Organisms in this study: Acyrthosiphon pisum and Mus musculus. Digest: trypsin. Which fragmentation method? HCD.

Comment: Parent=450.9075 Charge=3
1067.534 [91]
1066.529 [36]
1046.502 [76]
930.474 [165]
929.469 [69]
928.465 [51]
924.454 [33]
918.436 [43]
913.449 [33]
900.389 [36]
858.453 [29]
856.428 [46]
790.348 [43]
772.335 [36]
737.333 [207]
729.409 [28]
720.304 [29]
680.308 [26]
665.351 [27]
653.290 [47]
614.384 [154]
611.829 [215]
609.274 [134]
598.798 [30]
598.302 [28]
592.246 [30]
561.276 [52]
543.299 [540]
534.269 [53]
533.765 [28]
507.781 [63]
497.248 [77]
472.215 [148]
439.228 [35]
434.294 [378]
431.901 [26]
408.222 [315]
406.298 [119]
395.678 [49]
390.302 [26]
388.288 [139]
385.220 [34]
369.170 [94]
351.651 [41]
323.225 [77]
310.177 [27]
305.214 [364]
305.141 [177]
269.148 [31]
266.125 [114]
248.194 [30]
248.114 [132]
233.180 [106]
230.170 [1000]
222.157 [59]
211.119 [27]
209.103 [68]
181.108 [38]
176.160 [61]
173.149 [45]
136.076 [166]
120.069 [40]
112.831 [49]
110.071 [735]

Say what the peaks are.
110.07 = imm H, 136.08 = imm Y, 248.11 = b3-H2O, 266.13 = b3, 305.21 = whole tag, 369.17 = b7++, 408.22 = y7+++, 431.90 = y8+++, 434.29 = y1-NH3, 472.22 = int ARED, 507.78 = y5++, 543.30 = y6++, 611.83 = y7++, 614.38 = y2, 720.30 = b7-NH3, 729.41 = y3, 737.33 = b7, 858.45 = y4, 900.39 = b8

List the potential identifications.
GAHAREDYK(tmtpro)
ID confidence: confident, 99%